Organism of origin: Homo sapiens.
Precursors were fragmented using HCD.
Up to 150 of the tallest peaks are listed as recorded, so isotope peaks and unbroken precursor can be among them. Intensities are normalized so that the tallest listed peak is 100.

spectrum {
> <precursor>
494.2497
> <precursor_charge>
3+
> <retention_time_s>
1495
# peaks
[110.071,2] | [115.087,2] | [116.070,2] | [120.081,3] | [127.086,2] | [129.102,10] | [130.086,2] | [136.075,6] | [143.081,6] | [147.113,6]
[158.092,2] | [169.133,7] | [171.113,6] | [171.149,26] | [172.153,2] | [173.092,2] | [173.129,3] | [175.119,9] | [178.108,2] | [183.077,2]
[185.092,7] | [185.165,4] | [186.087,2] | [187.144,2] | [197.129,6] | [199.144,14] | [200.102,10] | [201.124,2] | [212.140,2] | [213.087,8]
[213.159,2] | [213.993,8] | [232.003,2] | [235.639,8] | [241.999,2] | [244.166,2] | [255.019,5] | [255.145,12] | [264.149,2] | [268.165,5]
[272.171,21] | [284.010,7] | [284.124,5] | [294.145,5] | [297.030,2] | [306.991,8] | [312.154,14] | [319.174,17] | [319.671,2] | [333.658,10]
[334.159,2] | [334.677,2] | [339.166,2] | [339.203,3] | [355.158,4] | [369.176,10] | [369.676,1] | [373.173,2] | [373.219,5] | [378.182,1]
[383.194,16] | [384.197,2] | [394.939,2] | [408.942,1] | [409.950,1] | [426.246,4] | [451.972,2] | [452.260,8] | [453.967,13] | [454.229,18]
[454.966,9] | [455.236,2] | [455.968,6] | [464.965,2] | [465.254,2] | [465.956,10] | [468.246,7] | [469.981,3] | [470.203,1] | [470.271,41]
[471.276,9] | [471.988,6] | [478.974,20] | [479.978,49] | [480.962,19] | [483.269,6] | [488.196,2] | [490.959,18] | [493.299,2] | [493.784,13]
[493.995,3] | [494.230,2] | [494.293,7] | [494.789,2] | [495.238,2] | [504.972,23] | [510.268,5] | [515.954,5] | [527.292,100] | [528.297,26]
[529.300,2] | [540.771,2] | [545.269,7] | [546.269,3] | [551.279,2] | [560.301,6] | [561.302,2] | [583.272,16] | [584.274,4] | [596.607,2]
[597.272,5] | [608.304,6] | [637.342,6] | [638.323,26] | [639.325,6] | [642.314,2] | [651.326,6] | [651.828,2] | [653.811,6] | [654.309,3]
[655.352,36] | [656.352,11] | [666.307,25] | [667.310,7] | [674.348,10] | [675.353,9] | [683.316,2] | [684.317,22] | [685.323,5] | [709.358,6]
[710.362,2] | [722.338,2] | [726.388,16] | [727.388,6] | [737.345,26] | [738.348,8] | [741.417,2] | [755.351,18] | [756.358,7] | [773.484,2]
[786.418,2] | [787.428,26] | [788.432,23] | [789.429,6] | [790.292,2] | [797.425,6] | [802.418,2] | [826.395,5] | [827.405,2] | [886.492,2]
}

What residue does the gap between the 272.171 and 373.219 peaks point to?
A difference of 101.048 is observed; it matches threonine (T), residue mass 101.048.

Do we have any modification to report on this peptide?
No, nothing to report.

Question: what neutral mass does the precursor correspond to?
1479.727 Da, which is the difference m/z − 1.00728 multiplied by 3.

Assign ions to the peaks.
175.119 -> y1 +R | 272.171 -> y2 +P | 373.219 -> y3 +T | 470.271 -> y4 +P | 235.639 -> y4²⁺ | 527.292 -> y5 +G | 264.149 -> y5²⁺ | 655.352 -> y6 +Q | 726.388 -> y7 +A | 797.425 -> y8 +A | 213.087 -> b2 +DP | 312.154 -> b3 +V | 383.194 -> b4 +A | 454.229 -> b5 +A | 583.272 -> b6 +E | 684.317 -> b7 +T | 755.351 -> b8 +A | 826.395 -> b9 +A | 158.092 -> y1-NH3 | 255.145 -> y2-NH3 | 178.108 -> y3-H2O²⁺ | 452.260 -> y4-H2O | 510.268 -> y5-NH3 | 637.342 -> y6-H2O | 638.323 -> y6-NH3 | 319.174 -> y6-H2O²⁺ | 709.358 -> y7-NH3 | 540.771 -> y11-H2O²⁺ | 674.348 -> y14-H2O²⁺ | 294.145 -> b3-H2O | 666.307 -> b7-H2O | 737.345 -> b8-H2O | 185.092 -> a2 | 115.087 -> internal AA-CO | 143.081 -> internal AA | 169.133 -> internal PV-CO | 171.113 -> internal VA | 173.092 -> internal TA | 186.087 -> internal QG | 197.129 -> internal PV | 200.102 -> internal AQ | 268.165 -> internal PVA | 339.203 -> internal PVAA | 373.173 -> internal AAET | 468.246 -> internal PVAAE | 384.197 -> b4 isotope | 455.236 -> b5 isotope | 471.276 -> y4 isotope | 528.297 -> y5 isotope | 529.300 -> y5 2nd isotope | 584.274 -> b6 isotope | 639.325 -> y6-NH3 isotope | 656.352 -> y6 isotope | 667.310 -> b7-H2O isotope | 685.323 -> b7 isotope | 710.362 -> y7-NH3 isotope | 727.388 -> y7 isotope | 738.348 -> b8-H2O isotope | 756.358 -> b8 isotope | 827.405 -> b9 isotope

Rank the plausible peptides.
DPVAAETAAQGPTPR
How sure: 0.99

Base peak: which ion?
The peak at m/z 527.292 belongs to y5, i.e. the last 5 residues (GPTPR), charge 1+.

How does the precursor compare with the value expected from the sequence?
The m/z should be 494.2512 in theory, so the error is -3.0 ppm.